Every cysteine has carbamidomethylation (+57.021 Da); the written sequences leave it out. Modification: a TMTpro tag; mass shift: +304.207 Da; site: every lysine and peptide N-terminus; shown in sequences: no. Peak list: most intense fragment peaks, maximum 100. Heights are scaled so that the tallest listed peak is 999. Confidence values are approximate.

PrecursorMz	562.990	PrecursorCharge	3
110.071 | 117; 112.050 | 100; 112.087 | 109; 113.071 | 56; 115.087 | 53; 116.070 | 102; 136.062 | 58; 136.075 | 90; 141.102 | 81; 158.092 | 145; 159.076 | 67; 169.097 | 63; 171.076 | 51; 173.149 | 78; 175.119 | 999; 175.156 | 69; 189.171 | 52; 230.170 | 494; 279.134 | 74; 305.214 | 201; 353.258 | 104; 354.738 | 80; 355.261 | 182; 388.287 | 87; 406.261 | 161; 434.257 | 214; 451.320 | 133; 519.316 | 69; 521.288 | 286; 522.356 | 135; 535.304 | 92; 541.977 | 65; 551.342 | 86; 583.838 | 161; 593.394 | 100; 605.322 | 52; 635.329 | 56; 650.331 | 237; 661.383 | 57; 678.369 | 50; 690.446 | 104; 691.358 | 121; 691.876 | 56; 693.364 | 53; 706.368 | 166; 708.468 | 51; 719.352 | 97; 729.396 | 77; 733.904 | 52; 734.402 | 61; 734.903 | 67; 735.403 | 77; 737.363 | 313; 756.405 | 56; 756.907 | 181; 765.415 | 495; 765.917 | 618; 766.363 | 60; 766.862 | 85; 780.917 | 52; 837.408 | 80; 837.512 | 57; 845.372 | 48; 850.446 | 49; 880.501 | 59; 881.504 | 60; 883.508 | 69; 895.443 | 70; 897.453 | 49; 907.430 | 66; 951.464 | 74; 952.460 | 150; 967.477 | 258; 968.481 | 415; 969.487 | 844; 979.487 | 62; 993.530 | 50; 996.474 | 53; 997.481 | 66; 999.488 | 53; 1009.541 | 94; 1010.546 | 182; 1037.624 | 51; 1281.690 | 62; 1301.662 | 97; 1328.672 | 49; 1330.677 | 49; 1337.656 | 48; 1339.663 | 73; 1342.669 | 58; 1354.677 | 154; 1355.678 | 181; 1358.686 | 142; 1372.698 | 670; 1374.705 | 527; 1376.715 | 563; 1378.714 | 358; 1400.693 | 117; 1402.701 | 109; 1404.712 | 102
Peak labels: y1 at 175.119; y3 at 708.468; y3^2 at 354.738; y4 at 837.512; y6 at 1037.624; y6^2 at 519.316; y7^2 at 583.838; y8 at 1281.690; b1 at 406.261; b2 at 521.288; b3 at 650.331; b4 at 737.363; b5 at 850.446; b6 at 979.487; y1-NH3 at 158.092; b4-H2O at 719.352; Imm-R-NH3 at 112.087; tag ion at 305.214
Peptide: TDESIETKR
Certainty: very strong
Lower-ranked matches: none in contention
PTMs: only the fixed ones; Formula: C59[13C]14H125N15[15N]4O25; Share of listed intensity explained: 22%; Bond coverage: 7 of 8; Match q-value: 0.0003

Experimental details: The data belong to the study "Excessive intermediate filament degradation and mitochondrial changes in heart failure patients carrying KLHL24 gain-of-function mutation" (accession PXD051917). Organism of origin: Homo sapiens. For digestion, trypsin was used. MS2 spectra: HCD, acquired on Orbitrap Exploris 480.